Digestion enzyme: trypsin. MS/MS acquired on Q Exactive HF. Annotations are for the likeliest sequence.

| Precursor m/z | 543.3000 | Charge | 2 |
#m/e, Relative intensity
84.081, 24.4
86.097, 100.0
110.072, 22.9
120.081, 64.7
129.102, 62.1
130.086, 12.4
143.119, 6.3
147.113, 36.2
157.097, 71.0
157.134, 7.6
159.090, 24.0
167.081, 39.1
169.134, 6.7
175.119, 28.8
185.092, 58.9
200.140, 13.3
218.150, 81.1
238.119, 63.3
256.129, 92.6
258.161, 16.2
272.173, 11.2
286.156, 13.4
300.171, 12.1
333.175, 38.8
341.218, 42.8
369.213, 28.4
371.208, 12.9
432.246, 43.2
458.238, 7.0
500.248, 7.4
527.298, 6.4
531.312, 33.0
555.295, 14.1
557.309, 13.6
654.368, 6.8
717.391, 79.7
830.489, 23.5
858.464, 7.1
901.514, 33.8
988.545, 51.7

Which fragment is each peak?
L/I immonium 86.097, b_3 256.129, y_2 218.150, y_6 717.391, a_2 157.097, b_3-H2O 238.119, y_1-H2O 129.102, b_2 185.092, y_9 988.545, y_4 432.246, a_4 341.218, b_2-H2O 167.081, y_3 333.175, y_1 147.113, y_8 901.514, y_5 531.312, b_4 369.213, K-NH3 immonium 84.081, W immonium 159.090, int WV-CO 258.161, b_5 555.295, int WV 286.156, y_2-H2O 200.140, int AIW 371.208, y_1-NH3 130.086, int IW 300.171, int IW-CO 272.173, int WVVD 500.248, int SAIW 458.238, a_5 527.298

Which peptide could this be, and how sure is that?
* PSAIWVVDAK (0.99)

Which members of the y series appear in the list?
y1, y2, y3, y4, y5, y6, y8 and y9.

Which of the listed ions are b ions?
b2, b3, b4 and b5.

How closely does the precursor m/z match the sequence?
The mass error is -5.8 ppm, as the calculated m/z is 543.3031.